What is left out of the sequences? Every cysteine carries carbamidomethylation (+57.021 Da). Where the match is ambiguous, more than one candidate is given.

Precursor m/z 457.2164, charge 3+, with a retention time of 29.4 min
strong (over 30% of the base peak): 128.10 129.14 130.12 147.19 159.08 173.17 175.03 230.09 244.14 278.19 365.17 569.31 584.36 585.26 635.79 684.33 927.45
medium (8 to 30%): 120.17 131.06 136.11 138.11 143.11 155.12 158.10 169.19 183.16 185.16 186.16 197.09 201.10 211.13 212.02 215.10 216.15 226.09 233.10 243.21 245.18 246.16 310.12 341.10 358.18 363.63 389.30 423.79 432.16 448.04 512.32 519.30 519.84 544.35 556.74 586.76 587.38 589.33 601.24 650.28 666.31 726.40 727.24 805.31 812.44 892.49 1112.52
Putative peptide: VTGGQDKDGFSMK
ID confidence: 0.99
Mass error: -5.1 ppm
Explained intensity: 50%
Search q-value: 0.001
Protein: 40S ribosomal protein S6 (AB1Y20_010605, A0AB34IP16)
Location: 52-64
Species: Prymnesium parvum
Precursor neutral mass: 1368.627 Da
Residues the ladder does not order: G4-Q5
Matched peaks: 120.17 -> imm(F) | 129.14 -> y1-H2O+ | 147.19 -> y1+ | 173.17 -> a2+ | 183.16 -> b2-H2O+ or y3++ | 201.10 -> b2+ | 230.09 -> a3+ | 278.19 -> y2+ | 310.12 -> y8+++ | 365.17 -> y3+ | 512.32 -> y4+ | 519.30 -> y9-H2O++ | 556.74 -> y10++ | 569.31 -> y5+ | 585.26 -> y11++ | 635.79 -> y12++ | 666.31 -> y6-H2O+ | 684.33 -> y6+ | 812.44 -> y7+ | 927.45 -> y8+ | 1112.52 -> y10+

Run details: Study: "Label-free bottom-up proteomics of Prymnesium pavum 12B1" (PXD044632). The sample derives from Prymnesium parvum. Sample details: strain: 12B1; material: lyophilized cell pellet; extract: tryptic peptides (urea/SDS lysate). Digestion: trypsin. Measured on Orbitrap Fusion (HCD). Fragments were measured at unit resolution, so match them within 0.5 m/z.